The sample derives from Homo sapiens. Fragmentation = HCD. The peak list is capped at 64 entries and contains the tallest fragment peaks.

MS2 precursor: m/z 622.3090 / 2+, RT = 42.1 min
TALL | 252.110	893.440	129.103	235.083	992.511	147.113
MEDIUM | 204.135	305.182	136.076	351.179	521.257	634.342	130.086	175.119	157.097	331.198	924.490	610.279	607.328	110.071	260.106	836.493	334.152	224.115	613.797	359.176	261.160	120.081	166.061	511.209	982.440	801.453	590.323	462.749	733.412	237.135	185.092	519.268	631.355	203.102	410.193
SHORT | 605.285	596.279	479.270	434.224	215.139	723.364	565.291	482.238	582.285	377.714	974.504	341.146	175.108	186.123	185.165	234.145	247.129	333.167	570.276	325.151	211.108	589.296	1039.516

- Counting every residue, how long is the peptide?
  11 residues.

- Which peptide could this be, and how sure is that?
  NHVC(cam)VISETGK
Certainty: 99%

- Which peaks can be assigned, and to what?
  252.110	b2
893.440	y8
129.103	y1-H2O
235.083	b2-NH3
992.511	y9
147.113	y1
204.135	y2
305.182	y3
351.179	b3
521.257	y5
634.342	y6
130.086	y1-NH3
610.279	b5
110.071	H immonium
260.106	int. VC(cam)
334.152	b3-NH3
224.115	a2
613.797	p-NH3^2
359.176	int. VC(cam)V
511.209	b4
733.412	y7
237.135	int. HV
434.224	y4
723.364	b6
565.291	y10^2
582.285	a5
974.504	y9-H2O
186.123	y2-H2O
333.167	b3-H2O

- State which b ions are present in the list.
  b2, b3, b4, b5 and b6.